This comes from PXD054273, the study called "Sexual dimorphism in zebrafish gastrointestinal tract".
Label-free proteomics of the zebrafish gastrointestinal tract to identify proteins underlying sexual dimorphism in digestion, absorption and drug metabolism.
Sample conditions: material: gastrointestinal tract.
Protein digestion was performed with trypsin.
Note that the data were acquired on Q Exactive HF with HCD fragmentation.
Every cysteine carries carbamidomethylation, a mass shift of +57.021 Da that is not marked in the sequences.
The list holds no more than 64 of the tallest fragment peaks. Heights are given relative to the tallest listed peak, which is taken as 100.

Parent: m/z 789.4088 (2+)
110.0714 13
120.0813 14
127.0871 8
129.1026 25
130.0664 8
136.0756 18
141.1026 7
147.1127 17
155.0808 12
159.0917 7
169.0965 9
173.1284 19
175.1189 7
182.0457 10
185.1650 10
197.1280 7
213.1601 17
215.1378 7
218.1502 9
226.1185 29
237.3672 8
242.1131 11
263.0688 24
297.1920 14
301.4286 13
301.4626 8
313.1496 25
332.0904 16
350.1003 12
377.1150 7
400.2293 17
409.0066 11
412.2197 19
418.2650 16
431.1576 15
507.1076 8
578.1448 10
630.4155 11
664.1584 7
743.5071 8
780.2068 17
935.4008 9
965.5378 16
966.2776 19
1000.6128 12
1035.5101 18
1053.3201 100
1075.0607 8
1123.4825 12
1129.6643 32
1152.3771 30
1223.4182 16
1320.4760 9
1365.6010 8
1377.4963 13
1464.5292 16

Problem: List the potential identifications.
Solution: DM[Oxidation]SVEQEILVTGIK, probability 0.99

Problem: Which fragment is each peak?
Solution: y10 = 1129.66, y1-H2O = 129.10, b2 = 263.07, y1 = 147.11, b3-H2O = 332.09, y4 = 418.27, b4-H2O = 431.16, b3 = 350.10, y9 = 1000.61, y6 = 630.42, y7 = 743.51

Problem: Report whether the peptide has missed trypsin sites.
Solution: Missed cleavages: none.

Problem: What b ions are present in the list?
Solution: b2 and b3.

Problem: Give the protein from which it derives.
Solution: ATP synthase subunit beta (atp5f1b, A8WGC6), residues 164 to 177.

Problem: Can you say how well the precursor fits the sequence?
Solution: The error is +0.8 ppm relative to the theoretical m/z of 789.4082.